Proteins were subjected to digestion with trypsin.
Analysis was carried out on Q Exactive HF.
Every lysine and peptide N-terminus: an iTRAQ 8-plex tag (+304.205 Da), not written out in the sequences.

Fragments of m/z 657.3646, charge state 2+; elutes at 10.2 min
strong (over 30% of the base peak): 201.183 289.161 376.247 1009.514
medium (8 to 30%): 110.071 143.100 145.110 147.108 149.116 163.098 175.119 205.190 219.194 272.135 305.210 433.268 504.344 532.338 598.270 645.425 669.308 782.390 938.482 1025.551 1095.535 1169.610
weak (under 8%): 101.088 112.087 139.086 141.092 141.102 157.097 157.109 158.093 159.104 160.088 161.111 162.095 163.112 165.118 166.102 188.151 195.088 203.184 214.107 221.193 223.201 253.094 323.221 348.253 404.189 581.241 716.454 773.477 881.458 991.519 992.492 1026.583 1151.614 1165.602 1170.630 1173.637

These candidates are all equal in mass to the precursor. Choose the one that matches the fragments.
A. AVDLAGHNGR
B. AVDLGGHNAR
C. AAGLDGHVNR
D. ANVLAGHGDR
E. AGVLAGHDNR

AGVLAGHDNR, choice E. Match counts for b and y ions: 3 for A, 3 for B, 5 for C, 4 for D and 15 for E.

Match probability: 99%
Labelled peaks: Imm-H at 110.07, Imm-R-NH3 at 112.09, int GV at 157.10, y1-H2O at 157.11, y1-NH3 at 158.09, y1 at 175.12, int GH at 195.09, int HD at 253.09, y2-NH3 at 272.14, y2 at 289.16, cleaved tag at 305.21, a1 at 348.25, b1 at 376.25, y3 at 404.19, b2 at 433.27, a3 at 504.34, b3 at 532.34, y5-NH3 at 581.24, y5 at 598.27, b4 at 645.43, y6 at 669.31, b5 at 716.45, b6 at 773.48, y7 at 782.39, y8 at 881.46, y9 at 938.48, b8 at 1025.55